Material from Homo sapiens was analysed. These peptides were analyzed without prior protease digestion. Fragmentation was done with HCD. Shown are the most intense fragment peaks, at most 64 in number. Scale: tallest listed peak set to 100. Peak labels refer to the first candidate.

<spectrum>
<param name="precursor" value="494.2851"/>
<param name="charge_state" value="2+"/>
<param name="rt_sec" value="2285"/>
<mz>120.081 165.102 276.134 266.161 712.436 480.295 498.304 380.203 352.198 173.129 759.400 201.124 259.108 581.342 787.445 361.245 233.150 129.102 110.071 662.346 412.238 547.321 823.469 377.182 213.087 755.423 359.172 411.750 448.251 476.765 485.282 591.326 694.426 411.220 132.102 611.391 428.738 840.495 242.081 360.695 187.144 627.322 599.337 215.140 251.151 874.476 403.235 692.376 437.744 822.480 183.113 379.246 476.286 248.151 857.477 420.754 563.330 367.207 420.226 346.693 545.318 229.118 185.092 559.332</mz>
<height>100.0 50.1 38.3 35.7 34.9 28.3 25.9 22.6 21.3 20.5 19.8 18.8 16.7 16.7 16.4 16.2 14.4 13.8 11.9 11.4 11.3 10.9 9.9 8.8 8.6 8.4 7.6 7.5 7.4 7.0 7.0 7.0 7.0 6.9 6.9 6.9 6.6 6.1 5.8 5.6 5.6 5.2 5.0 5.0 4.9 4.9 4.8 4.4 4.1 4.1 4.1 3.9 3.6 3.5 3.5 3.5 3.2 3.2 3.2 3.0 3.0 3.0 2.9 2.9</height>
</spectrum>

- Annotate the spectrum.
  132.10,y1
233.15,y2
361.25,y3
498.30,y4
611.39,y5
712.44,y6
840.50,y7
420.75,y7²⁺
276.13,b2
377.18,b3
627.32,b5
755.42,b6
428.74,b7²⁺
215.14,y2-H2O
480.30,y4-H2O
694.43,y6-H2O
822.48,y7-H2O
823.47,y7-NH3
411.75,y7-H2O²⁺
412.24,y7-NH3²⁺
259.11,b2-NH3
359.17,b3-H2O
420.23,b7-NH3²⁺
485.28,precursor-H2O²⁺
251.15,internal IH
266.16,internal HK
352.20,internal TIH
367.21,internal HKT
379.25,internal IHK
110.07,imm. H
120.08,imm. F

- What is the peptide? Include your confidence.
  FQTIHKTI, 99%

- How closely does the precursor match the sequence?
  Expected m/z 494.2847; deviation +0.7 ppm.

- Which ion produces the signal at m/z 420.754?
  You are looking at y7²⁺ at m/z 420.754, which corresponds to the last 7 residues (QTIHKTI), charge 2+.